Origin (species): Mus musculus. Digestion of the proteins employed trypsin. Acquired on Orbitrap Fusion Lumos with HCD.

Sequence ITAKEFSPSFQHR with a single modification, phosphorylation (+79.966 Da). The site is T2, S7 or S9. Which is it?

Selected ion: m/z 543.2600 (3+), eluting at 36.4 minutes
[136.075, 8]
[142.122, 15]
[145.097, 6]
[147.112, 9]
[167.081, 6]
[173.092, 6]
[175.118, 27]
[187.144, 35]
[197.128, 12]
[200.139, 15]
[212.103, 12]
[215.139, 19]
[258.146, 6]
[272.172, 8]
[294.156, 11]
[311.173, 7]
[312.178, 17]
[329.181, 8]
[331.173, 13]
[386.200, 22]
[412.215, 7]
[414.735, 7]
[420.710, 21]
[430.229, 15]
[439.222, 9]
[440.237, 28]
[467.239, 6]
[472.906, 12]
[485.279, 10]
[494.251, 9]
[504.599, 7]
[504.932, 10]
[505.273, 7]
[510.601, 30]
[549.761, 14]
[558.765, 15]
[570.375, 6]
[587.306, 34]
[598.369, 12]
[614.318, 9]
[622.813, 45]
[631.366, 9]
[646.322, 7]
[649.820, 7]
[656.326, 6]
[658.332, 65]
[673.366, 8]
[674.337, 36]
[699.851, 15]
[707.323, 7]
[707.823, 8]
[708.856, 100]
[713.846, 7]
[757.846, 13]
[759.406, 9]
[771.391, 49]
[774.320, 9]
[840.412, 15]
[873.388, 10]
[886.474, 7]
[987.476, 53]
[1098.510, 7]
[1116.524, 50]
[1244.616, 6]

Ion evidence (y6^2 at 386.200, y5 at 674.337 and y6 at 771.391) fits S7, not S9. Checked against b2 at 215.139 and y11^2 at 707.323: S7 fits, no fit for T2. The site turns out to be S7: ITAKEFS[Phospho]PSFQHR.

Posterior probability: 0.99
Fragment ions:
int. TA-CO	145.097
int. TA	173.092
y1	175.118
a2	187.144
b2-H2O	197.128
int. AK	200.139
b2	215.139
int. KE	258.146
y4^2	294.156
int. AKE-H2O	311.173
y2	312.178
int. AKE	329.181
y6^2	386.200
y7-H3PO4^2	420.710
int. TAKE	430.229
y3	440.237
y8-H3PO4^2	494.251
precursor-H3PO4^3	510.601
y9-H3PO4^2	558.765
y4	587.306
y10-H3PO4^2	622.813
y5-H2O	656.326
y11-H3PO4^2	658.332
b6-NH3	673.366
y5	674.337
y11^2	707.323
y11^2 13C	707.823
y12-H3PO4^2	708.856
y12^2	757.846
b7-H3PO4	759.406
y6	771.391
y7-H3PO4	840.412
y8-H3PO4	987.476
y9-H3PO4	1116.524
y10-H3PO4	1244.616